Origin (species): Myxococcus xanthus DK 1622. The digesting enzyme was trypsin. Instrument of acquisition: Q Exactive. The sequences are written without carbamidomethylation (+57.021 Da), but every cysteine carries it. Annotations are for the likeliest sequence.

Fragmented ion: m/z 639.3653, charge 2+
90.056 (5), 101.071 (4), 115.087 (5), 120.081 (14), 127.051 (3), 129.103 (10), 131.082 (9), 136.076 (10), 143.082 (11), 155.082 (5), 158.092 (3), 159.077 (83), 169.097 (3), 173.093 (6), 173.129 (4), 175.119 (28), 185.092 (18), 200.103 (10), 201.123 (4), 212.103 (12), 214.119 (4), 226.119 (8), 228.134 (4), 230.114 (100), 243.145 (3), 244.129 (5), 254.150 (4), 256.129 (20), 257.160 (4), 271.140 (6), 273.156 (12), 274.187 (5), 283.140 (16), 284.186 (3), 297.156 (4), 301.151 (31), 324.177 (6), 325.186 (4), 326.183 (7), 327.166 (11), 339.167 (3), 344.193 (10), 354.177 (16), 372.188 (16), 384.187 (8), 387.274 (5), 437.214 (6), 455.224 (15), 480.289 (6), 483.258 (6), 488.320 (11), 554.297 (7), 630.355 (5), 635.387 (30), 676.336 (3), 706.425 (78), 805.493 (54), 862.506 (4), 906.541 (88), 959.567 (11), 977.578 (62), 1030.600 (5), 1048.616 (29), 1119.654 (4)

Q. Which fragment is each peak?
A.
| m/z | ion |
|---|---|
| 115.087 | internal-AA-CO |
| 120.081 | Imm-F |
| 131.082 | a2 |
| 143.082 | internal-AA |
| 155.082 | internal-AT-H2O |
| 158.092 | y1-NH3 |
| 159.077 | b2 |
| 173.093 | internal-AT |
| 173.129 | internal-TV-CO |
| 175.119 | y1 |
| 200.103 | internal-GAA |
| 201.123 | internal-TV |
| 212.103 | b3-H2O |
| 214.119 | internal-AAA |
| 226.119 | internal-AAT-H2O |
| 230.114 | b3 |
| 244.129 | internal-AAT |
| 257.160 | y2-NH3 |
| 271.140 | internal-GAAA |
| 273.156 | a4 |
| 274.187 | y2 |
| 283.140 | b4-H2O |
| 301.151 | b4 |
| 344.193 | a5 |
| 354.177 | b5-H2O |
| 372.188 | b5 |
| 387.274 | y3 |
| 455.224 | b6-H2O |
| 480.289 | y9-H2O++ |
| 488.320 | y4 |
| 554.297 | b7-H2O |
| 630.355 | p-H2O++ |
| 635.387 | y5 |
| 706.425 | y6 |
| 805.493 | y7 |
| 906.541 | y8 |
| 959.567 | y9-H2O |
| 977.578 | y9 |
| 1030.600 | y10-H2O |
| 1048.616 | y10 |
| 1119.654 | y11 |

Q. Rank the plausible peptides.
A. TGAAATVAFTLVR (prob. 99%)

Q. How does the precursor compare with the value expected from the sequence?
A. Theory gives m/z 639.3642; the error is then +1.7 ppm.

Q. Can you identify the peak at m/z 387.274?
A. mz=387.274; ion=y3; description=the last 3 residues (LVR), charge 1+

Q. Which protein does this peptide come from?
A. Lipoprotein (MXAN_2160, Q1DAE0), residues 399 to 411.